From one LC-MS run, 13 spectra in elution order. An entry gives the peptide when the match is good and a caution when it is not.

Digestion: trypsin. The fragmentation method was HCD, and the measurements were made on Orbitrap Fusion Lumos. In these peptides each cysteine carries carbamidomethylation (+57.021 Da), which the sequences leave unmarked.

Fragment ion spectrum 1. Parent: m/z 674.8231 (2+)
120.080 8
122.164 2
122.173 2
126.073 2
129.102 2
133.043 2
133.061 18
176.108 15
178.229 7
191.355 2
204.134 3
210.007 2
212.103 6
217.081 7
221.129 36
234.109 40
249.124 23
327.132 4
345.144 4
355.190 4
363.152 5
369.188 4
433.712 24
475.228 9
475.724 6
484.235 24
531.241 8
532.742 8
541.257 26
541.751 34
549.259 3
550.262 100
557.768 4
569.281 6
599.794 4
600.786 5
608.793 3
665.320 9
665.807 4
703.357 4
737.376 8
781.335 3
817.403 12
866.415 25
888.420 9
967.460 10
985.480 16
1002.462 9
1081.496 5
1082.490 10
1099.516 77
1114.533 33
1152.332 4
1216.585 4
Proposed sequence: FTPNSRNPAETN selected as M+1 0.99
Calculated monoisotopic mass: 1346.6215 Da; Bond coverage: 9 of 11
Peak identities:
mz,ion
120.08,imm(F)
133.06,y1
212.10,int. PN
217.08,y2-NH3
221.13,a2
234.11,y2
249.12,b2
345.14,y3-H2O
363.15,y3
531.24,y5
541.26,y10-H2O 2+
541.75,y10-NH3 2+
549.26,b10-NH3 2+
550.26,y10 2+
557.77,b10 2+
569.28,int. PNSRN
600.79,y11 2+
665.32,parent-H2O 2+
665.81,parent-NH3 2+
703.36,b6
817.40,b7
888.42,y8
985.48,b9
1002.46,y9
1081.50,y10-H2O
1082.49,y10-NH3
1099.52,y10
1114.53,b10

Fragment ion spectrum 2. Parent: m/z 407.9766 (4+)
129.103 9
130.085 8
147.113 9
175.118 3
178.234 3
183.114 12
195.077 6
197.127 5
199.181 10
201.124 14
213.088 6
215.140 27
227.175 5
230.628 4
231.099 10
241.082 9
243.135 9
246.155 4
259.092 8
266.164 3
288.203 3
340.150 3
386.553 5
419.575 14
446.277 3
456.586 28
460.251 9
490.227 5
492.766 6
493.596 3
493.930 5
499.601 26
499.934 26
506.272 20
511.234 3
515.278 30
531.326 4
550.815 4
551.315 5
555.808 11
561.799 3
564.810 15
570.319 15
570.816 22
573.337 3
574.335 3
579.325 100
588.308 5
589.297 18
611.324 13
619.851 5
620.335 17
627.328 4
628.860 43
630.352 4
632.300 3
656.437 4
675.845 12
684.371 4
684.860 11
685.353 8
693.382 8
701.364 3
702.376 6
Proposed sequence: LEEVGVRAQDRLDK selected as M+1 0.99
Calculated monoisotopic mass: 1626.8689 Da; Bond coverage: 6 of 13
Peak identities:
mz,ion
129.10,y1-H2O
130.09,y1-NH3
147.11,y1
215.14,a2
231.10,int. EE-CO
241.08,int. EE-H2O
243.14,b2
259.09,int. EE
266.16,y4 2+
386.55,y10 3+
419.58,y11 3+
492.77,y8-NH3 2+
531.33,y4
550.82,y9 2+
551.32,y9 2+ isotope
570.32,y10-H2O 2+
570.82,y10-NH3 2+
579.33,y10 2+
619.85,y11-H2O 2+
628.86,y11 2+
684.37,y12-H2O 2+
693.38,y12 2+

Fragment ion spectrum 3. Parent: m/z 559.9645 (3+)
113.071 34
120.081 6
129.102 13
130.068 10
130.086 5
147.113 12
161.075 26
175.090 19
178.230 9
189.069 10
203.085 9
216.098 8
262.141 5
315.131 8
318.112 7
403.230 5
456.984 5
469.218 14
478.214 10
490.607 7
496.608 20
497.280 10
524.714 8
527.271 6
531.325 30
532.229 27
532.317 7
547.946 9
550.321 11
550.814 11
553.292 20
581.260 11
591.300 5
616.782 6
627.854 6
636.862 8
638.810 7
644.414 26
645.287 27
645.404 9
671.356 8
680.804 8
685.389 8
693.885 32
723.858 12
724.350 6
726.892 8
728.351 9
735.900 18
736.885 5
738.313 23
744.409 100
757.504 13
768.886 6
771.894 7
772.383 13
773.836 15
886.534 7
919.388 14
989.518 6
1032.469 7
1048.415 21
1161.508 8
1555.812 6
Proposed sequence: GMTNEEKEILIRDK selected as M+2 0.99
Calculated monoisotopic mass: 1674.8611 Da; Bond coverage: 9 of 13
Peak identities:
mz,ion
129.10,y1-H2O
130.09,y1-NH3
147.11,y1
161.08,a2
189.07,b2
216.10,int. TN
262.14,y2
496.61,y12 3+
531.33,y4
553.29,parent-H2O 3+
627.85,y10-H2O 2+
636.86,y10 2+
644.41,y5
693.89,y11 2+
735.90,y12-NH3 2+
744.41,y12 2+
757.50,y6
886.53,y7
919.39,b8
1032.47,b9

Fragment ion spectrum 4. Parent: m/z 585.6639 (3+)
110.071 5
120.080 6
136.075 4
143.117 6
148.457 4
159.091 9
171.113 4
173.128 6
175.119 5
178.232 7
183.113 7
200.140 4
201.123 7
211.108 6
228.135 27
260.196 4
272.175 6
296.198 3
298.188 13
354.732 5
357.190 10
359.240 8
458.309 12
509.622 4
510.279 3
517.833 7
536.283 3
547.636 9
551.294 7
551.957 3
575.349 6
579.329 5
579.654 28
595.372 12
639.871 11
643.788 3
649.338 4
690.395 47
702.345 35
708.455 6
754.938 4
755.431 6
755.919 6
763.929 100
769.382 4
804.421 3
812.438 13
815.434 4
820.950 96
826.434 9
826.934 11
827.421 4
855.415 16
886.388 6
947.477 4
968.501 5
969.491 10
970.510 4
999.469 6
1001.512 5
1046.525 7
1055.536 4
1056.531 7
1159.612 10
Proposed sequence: INFTEDRAVLHVALR selected as M+1 0.99
Calculated monoisotopic mass: 1752.9635 Da; Bond coverage: 11 of 14
Peak identities:
mz,ion
110.07,imm(H)
120.08,imm(F)
143.12,int. AV-CO
171.11,int. AV
175.12,y1
200.14,a2
211.11,b2-NH3
228.14,b2
298.19,y5 2+
354.73,y6 2+
357.19,b3-H2O
359.24,y3
458.31,y4
509.62,y13 3+
517.83,y9 2+
547.64,y14 3+
575.35,y10 2+
579.33,parent-H2O 3+
579.65,parent-NH3 3+
595.37,y5
639.87,y11 2+
690.40,y12 2+
708.46,y6
763.93,y13 2+
812.44,y14-NH3 2+
820.95,y14 2+
1046.53,b9
1159.61,b10

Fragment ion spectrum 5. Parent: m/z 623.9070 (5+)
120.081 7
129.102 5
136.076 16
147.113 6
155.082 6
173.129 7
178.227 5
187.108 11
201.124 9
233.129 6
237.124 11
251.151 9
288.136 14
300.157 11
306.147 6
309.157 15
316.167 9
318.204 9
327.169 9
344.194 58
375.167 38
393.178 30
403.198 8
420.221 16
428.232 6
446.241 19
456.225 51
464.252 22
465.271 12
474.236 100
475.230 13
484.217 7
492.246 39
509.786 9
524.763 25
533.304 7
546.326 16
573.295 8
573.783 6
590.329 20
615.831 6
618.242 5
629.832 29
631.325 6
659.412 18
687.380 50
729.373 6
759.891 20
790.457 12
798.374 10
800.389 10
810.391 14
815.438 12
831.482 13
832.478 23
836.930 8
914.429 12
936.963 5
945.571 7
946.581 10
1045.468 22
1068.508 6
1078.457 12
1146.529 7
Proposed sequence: IHKPHFCQPLPYPGMSMNYGAPGLASSR selected as M+2 0.90
Calculated monoisotopic mass: 3112.4834 Da; Bond coverage: 12 of 27
Peak identities:
mz,ion
120.08,imm(F)
136.08,imm(Y)
251.15,b2
344.19,y7 2+
403.20,y4-NH3
420.22,y4
524.76,b8 2+
533.30,y5
573.30,b9 2+
590.33,y6
618.24,int. PGMSMN
629.83,b10 2+
687.38,y7
759.89,b12 2+
798.37,y16 2+
815.44,y9
836.93,b14 2+
936.96,b16-H2O 2+
1068.51,b18 2+

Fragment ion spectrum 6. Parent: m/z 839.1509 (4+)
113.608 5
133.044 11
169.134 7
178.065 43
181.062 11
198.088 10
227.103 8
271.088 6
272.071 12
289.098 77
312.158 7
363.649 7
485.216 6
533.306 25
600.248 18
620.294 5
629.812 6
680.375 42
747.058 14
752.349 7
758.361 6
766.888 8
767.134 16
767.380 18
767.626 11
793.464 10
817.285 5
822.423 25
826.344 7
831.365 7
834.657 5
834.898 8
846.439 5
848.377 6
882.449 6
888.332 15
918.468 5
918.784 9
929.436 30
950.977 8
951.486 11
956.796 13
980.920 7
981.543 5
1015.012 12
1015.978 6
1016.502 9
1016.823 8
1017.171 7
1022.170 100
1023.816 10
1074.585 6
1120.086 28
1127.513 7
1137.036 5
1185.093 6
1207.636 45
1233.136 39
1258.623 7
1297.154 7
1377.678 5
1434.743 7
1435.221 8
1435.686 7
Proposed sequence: CQPVDCGAPEPIQHGRVEDPESTLFGSITR selected as M+1 0.99
Calculated monoisotopic mass: 3351.5612 Da; Bond coverage: 15 of 29
Peak identities:
mz,ion
133.04,a1
227.10,int. PE
271.09,b2-H2O
272.07,b2-NH3
289.10,b2
312.16,int. PVD
485.22,b4
533.31,y5
600.25,b5
680.38,y6
747.06,y20 3+
766.89,y14-H2O 2+
767.38,y14-NH3 2+
793.46,y7
822.42,y22 3+
834.66,parent-NH3 4+
882.45,y16 2+
888.33,b8
950.98,y17 2+
951.49,y17 2+ isotope
956.80,y26 3+
981.54,y9
1015.01,y18 2+
1015.98,b18 2+
1022.17,y28 3+
1120.09,y20 2+
1207.64,y11
1233.14,y22 2+
1297.15,y24 2+

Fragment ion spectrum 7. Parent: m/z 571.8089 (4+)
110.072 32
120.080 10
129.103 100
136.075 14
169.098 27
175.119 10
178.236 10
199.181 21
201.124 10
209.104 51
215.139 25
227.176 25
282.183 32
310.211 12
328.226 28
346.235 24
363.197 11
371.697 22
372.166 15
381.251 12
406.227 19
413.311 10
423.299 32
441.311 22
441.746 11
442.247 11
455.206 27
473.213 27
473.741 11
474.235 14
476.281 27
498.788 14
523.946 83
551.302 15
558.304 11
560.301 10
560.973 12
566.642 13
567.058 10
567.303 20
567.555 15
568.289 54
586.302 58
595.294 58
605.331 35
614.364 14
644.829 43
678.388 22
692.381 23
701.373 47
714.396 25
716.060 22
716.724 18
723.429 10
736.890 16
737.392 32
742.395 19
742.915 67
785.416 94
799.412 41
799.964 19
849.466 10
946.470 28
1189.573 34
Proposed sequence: HAYTIKPALVGWFGHELSTR selected as M+1 0.99
Calculated monoisotopic mass: 2282.1960 Da; Bond coverage: 17 of 19
Peak identities:
mz,ion
110.07,imm(H)
120.08,imm(F)
136.08,imm(Y)
169.10,int. PA
175.12,y1
201.12,int. LS
209.10,b2
215.14,int. TI
282.18,int. PAL
363.20,y3
371.70,y6 2+
372.17,b3
381.25,int. PALV
406.23,b7 2+
441.75,b8 2+
442.25,b8 2+ isotope
455.21,b4-H2O
473.21,b4
473.74,y8 2+
476.28,y4
523.95,y14 3+
558.30,a5
560.30,b15 3+
566.64,y15 3+
567.06,parent-H2O 4+
567.30,parent-NH3 4+
567.56,parent-NH3 4+ isotope
568.29,b5-H2O
586.30,b5
595.29,y10 2+
605.33,y5
644.83,y11 2+
692.38,y18 3+
701.37,y12 2+
714.40,b6
716.06,y19 3+
736.89,y13 2+
737.39,y13 2+ isotope
742.40,y6
742.92,b13 2+
785.42,y14 2+
799.41,y7
849.47,y15 2+
946.47,y8
1189.57,y10

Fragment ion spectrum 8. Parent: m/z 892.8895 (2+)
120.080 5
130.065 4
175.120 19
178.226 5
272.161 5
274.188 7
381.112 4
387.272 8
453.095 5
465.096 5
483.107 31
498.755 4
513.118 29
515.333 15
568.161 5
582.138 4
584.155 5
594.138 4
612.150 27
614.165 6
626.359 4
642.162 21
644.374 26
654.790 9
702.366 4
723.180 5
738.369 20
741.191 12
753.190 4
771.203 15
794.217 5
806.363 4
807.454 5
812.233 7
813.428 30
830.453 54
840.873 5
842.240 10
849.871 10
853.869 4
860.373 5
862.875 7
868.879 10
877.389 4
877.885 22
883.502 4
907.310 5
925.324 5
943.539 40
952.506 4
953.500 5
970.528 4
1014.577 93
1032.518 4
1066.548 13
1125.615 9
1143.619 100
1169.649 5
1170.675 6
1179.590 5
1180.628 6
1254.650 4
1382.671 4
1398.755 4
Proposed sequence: SSAVDEEALWEQLVR, carrying an iron(III) ion in place of three protons (+52.911 Da) at an undetermined site 0.90
Peak identities:
mz,ion
175.12,y1
274.19,y2
387.27,y3
513.12,b5
515.33,y4
614.17,a6
626.36,y5-H2O
642.16,b6
644.37,y5
753.19,b7-H2O
771.20,b7
813.43,y6-NH3
830.45,y6
842.24,b8
943.54,y7
1014.58,y8
1125.62,y9-H2O
1143.62,y9
1254.65,y10-H2O

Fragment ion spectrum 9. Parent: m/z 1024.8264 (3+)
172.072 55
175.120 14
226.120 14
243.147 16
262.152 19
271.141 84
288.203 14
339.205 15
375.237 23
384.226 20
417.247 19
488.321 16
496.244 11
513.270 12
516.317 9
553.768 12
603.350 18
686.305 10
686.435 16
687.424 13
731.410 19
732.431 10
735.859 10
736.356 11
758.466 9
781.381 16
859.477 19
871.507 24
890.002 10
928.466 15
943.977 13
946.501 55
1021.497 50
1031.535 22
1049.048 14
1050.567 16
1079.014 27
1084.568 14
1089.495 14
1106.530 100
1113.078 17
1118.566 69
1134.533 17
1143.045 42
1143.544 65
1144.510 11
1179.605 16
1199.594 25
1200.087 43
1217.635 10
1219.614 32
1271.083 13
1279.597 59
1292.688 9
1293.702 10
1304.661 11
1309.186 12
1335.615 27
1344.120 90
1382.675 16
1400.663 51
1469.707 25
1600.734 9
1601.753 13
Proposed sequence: GNVLECLQDGERVMSYICSQQDILSR selected as M+2 0.99
Calculated monoisotopic mass: 3069.4318 Da; Bond coverage: 21 of 25
Peak identities:
mz,ion
172.07,b2
175.12,y1
243.15,a3
262.15,y2
271.14,b3
375.24,y3
384.23,b4
488.32,y4
496.24,b5-NH3
513.27,b5
553.77,y9 2+
603.35,y5
731.41,y6
735.86,b13 2+
736.36,b13 2+ isotope
928.47,y15 2+
946.50,y8
1021.50,y17 2+
1079.01,y18 2+
1089.50,y9-NH3
1106.53,y9
1134.53,y19-NH3 2+
1143.05,y19 2+
1143.54,y19 2+ isotope
1199.59,y20 2+
1200.09,y20 2+ isotope
1219.61,y10
1271.08,y21-NH3 2+
1279.60,y21 2+
1335.62,y22-NH3 2+
1344.12,y22 2+
1382.68,y11
1400.66,y23 2+
1469.71,y12
1601.75,b14

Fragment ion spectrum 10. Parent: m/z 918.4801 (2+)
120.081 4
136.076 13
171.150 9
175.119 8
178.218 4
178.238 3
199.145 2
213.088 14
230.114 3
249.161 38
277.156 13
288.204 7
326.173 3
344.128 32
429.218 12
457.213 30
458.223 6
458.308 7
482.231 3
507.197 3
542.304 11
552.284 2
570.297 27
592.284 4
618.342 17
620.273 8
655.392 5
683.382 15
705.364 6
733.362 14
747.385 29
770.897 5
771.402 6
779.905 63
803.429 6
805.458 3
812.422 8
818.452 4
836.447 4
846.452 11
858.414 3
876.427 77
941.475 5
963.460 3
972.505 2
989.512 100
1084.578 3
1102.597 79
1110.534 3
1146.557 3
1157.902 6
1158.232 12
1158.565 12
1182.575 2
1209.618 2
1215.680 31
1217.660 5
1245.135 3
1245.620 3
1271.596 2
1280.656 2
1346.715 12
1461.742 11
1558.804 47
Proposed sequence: YLPDMLLLEECGLLR selected as M+1 0.99
Calculated monoisotopic mass: 1833.9369 Da; Bond coverage: 13 of 14
Peak identities:
mz,ion
136.08,imm(Y)
175.12,y1
213.09,int. PD
249.16,a2
277.16,b2
288.20,y2
326.17,int. LPD
344.13,int. PDM
457.21,int. LPDM
458.31,y4
570.30,int. PDMLL
592.28,a5
618.34,y5
620.27,b5
683.38,int. PDMLLL
705.36,a6
733.36,b6
747.39,y6
770.90,y13-H2O 2+
771.40,y13-H2O 2+ isotope
779.91,y13 2+
818.45,a7
836.45,y14 2+
846.45,b7
858.41,y7-H2O
876.43,y7
989.51,y8
1084.58,y9-H2O
1102.60,y9
1215.68,y10
1346.72,y11
1461.74,y12
1558.80,y13

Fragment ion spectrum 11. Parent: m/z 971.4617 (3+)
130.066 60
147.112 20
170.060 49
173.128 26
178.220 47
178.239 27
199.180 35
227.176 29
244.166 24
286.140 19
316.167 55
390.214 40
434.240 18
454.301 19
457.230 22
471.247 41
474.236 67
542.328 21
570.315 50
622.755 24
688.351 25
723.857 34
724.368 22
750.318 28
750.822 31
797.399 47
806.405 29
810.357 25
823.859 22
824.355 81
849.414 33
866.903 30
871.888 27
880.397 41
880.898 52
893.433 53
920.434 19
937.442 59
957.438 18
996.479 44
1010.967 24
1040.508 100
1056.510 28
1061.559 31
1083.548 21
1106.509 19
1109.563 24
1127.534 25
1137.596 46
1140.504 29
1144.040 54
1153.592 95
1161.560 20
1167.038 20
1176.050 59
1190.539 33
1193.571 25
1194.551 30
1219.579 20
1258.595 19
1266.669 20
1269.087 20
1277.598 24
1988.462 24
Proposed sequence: no reliable match

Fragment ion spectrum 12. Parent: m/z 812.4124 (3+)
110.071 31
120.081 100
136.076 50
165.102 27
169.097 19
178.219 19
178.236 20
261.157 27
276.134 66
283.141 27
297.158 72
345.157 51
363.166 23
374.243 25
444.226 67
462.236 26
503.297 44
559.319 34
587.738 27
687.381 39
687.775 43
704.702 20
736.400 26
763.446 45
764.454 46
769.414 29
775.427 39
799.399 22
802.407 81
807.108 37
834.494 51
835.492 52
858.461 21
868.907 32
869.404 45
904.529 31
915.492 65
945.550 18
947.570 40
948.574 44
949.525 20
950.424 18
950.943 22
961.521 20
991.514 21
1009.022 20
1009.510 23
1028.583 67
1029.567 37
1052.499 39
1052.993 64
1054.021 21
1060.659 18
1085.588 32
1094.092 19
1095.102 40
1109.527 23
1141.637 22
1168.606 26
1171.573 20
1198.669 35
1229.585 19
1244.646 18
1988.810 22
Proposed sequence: TM[Oxidation]ADSSYSSEVQAILAFLSLQR selected as M+2 0.60; or another sequence or form 0.40
Peak identities:
mz,ion
120.08,imm(F)
136.08,imm(Y)
503.30,y4
763.45,y6
764.45,y6 isotope
834.49,y7
835.49,y7 isotope
947.57,y8
948.57,y8 isotope
991.51,y18-NH3 2+
1060.66,y9

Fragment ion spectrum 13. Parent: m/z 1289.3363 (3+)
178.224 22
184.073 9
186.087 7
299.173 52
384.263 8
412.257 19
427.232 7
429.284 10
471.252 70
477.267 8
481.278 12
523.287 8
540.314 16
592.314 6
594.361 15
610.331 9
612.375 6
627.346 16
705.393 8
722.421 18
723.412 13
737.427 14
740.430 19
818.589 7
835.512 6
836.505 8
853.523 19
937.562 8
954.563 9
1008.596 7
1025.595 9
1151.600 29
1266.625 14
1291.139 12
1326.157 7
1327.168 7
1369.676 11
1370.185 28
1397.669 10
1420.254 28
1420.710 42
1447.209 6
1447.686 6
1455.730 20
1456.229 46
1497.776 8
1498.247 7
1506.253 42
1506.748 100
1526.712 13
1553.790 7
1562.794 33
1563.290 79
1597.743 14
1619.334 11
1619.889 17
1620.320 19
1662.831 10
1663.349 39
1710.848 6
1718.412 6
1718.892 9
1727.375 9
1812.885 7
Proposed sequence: LGQLQSIITATSAN[Deamidated]AELVLETLAEMDGLEDFLSKDK selected as M+1 0.65; or LGQLQSIITATSANAELVLETLAEMDGLEDFLSKDK selected as M+2 0.25
The 1 Da shift has two readings: isotope or deamidation.
Peak identities for the leading candidate:
mz,ion
186.09,int. GQ
299.17,b3
384.26,a4
412.26,b4
427.23,int. GQLQ
477.27,y4
523.29,b5-NH3
540.31,b5
610.33,b6-NH3
627.35,b6
722.42,b7-H2O
723.41,b7-NH3
737.43,y6
740.43,b7
835.51,b8-H2O
853.52,b8
954.56,b9
1025.60,b10
1151.60,y10
1266.63,y11
1291.14,y23 2+
1370.19,y25 2+
1397.67,y12
1420.71,y26 2+
1447.21,y27-H2O 2+
1447.69,y27-NH3 2+
1456.23,y27 2+
1498.25,y28-NH3 2+
1506.75,y28 2+
1526.71,y13
1563.29,y29 2+
1597.74,y14
1663.35,y31 2+
1710.85,y15
1727.38,y32 2+